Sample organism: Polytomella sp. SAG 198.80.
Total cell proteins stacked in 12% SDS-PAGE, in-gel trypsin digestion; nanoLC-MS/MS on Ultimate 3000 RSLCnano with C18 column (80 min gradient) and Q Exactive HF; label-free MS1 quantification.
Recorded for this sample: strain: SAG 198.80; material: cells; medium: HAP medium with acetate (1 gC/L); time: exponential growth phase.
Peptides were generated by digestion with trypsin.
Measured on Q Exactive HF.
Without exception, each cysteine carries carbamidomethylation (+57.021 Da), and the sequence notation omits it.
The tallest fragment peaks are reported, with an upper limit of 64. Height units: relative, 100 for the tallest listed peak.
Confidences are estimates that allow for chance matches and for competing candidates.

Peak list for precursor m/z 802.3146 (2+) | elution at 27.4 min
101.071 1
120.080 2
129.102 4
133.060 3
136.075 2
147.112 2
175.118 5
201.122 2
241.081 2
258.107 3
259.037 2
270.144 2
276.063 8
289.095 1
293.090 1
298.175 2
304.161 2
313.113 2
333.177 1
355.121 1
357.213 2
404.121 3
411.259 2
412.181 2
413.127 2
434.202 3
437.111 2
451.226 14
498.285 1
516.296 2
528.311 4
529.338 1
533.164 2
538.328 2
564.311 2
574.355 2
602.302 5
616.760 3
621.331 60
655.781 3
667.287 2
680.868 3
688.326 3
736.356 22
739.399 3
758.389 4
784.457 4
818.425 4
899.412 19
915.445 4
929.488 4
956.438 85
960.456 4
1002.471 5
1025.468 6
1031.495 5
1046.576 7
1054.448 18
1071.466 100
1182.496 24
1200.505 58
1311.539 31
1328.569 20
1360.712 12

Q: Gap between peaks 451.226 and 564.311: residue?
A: A gap of 113.085 fits leucine or isoleucine (L/I), residue mass 113.084.

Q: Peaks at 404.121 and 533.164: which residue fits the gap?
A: The gap equals 129.043 and corresponds to glutamate (E), which has a residue mass of 129.043.

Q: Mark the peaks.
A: y1 = 175.12, y2 = 304.16, y3 = 451.23, y4 = 564.31, y5 = 621.33, y6 = 736.36, y7 = 899.41, y8 = 956.44, y9 = 1071.47, y10 = 1200.51, y11 = 1328.57, b2 = 276.06, b3 = 404.12, b4 = 533.16, y3-NH3 = 434.20, y9-NH3 = 1054.45, y10-H2O = 1182.50, y11-NH3 = 1311.54, y11-H2O^2 = 655.78, internal QE = 258.11, internal CQ = 289.10, imm. Q = 101.07, imm. F = 120.08, imm. Y = 136.08

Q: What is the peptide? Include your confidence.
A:
1. DCQEN(+0.98)GYDGIFER (confident, 99%)

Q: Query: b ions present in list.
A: b2, b3 and b4.

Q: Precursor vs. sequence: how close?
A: Using the theoretical m/z of 802.3201, one obtains an error of -6.9 ppm.

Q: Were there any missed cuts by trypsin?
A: None present.